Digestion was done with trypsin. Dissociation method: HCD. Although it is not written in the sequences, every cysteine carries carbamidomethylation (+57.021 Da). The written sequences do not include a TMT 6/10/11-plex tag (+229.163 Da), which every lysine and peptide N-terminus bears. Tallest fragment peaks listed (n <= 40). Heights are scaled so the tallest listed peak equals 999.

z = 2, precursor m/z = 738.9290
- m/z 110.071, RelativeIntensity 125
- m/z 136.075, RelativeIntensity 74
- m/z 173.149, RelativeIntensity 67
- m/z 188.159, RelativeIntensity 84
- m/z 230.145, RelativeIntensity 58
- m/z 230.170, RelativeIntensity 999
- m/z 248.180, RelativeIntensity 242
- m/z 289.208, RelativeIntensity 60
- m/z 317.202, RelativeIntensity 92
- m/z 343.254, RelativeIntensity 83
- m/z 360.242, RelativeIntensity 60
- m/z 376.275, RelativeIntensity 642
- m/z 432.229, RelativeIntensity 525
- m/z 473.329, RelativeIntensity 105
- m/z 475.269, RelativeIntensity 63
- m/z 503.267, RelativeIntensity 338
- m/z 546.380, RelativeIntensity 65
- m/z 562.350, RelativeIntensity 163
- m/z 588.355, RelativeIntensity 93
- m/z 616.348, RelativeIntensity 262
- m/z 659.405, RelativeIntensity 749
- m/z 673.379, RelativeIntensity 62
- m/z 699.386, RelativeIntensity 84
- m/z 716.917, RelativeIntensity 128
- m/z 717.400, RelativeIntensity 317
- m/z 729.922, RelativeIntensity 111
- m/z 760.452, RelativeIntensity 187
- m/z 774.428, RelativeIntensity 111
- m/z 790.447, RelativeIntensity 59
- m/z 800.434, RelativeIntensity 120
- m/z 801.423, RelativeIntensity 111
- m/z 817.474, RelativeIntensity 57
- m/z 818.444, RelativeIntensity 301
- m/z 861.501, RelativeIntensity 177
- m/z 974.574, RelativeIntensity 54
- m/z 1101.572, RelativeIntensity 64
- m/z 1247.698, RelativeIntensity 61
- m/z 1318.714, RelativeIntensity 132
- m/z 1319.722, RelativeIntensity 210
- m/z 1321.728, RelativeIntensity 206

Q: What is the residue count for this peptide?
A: The peptide is 9 residues long.

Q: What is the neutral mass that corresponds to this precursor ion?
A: 1475.843 Da, calculated as (m/z − 1.00728) × 2.

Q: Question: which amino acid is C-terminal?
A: Lysine (K)

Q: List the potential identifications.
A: SDALTTPWK [almost certain, 99%]

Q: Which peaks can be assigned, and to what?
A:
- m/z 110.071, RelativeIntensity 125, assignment n/a
- m/z 136.075, RelativeIntensity 74, assignment n/a
- m/z 173.149, RelativeIntensity 67, assignment n/a
- m/z 188.159, RelativeIntensity 84, assignment n/a
- m/z 230.145, RelativeIntensity 58, assignment n/a
- m/z 230.170, RelativeIntensity 999, assignment tag ion
- m/z 248.180, RelativeIntensity 242, assignment n/a
- m/z 289.208, RelativeIntensity 60, assignment a1
- m/z 317.202, RelativeIntensity 92, assignment b1
- m/z 343.254, RelativeIntensity 83, assignment n/a
- m/z 360.242, RelativeIntensity 60, assignment n/a
- m/z 376.275, RelativeIntensity 642, assignment y1
- m/z 432.229, RelativeIntensity 525, assignment b2
- m/z 473.329, RelativeIntensity 105, assignment n/a
- m/z 475.269, RelativeIntensity 63, assignment a3
- m/z 503.267, RelativeIntensity 338, assignment b3
- m/z 546.380, RelativeIntensity 65, assignment n/a
- m/z 562.350, RelativeIntensity 163, assignment y2
- m/z 588.355, RelativeIntensity 93, assignment a4
- m/z 616.348, RelativeIntensity 262, assignment b4
- m/z 659.405, RelativeIntensity 749, assignment y3
- m/z 673.379, RelativeIntensity 62, assignment n/a
- m/z 699.386, RelativeIntensity 84, assignment b5-H2O
- m/z 716.917, RelativeIntensity 128, assignment n/a
- m/z 717.400, RelativeIntensity 317, assignment b5
- m/z 729.922, RelativeIntensity 111, assignment precursor-H2O++
- m/z 760.452, RelativeIntensity 187, assignment y4
- m/z 774.428, RelativeIntensity 111, assignment n/a
- m/z 790.447, RelativeIntensity 59, assignment a6
- m/z 800.434, RelativeIntensity 120, assignment b6-H2O
- m/z 801.423, RelativeIntensity 111, assignment n/a
- m/z 817.474, RelativeIntensity 57, assignment n/a
- m/z 818.444, RelativeIntensity 301, assignment b6
- m/z 861.501, RelativeIntensity 177, assignment y5
- m/z 974.574, RelativeIntensity 54, assignment y6
- m/z 1101.572, RelativeIntensity 64, assignment b8
- m/z 1247.698, RelativeIntensity 61, assignment n/a
- m/z 1318.714, RelativeIntensity 132, assignment n/a
- m/z 1319.722, RelativeIntensity 210, assignment n/a
- m/z 1321.728, RelativeIntensity 206, assignment n/a

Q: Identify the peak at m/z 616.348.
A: m/z 616.348 represents b4, namely the first 4 residues (SDAL), charge 1+.

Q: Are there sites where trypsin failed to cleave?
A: No.

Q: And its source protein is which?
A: Tyrosine-protein kinase JAK1 (Jak1, P52332, Mus musculus), residues 682 to 690.

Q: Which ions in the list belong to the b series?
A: b1, b2, b3, b4, b5, b6 and b8.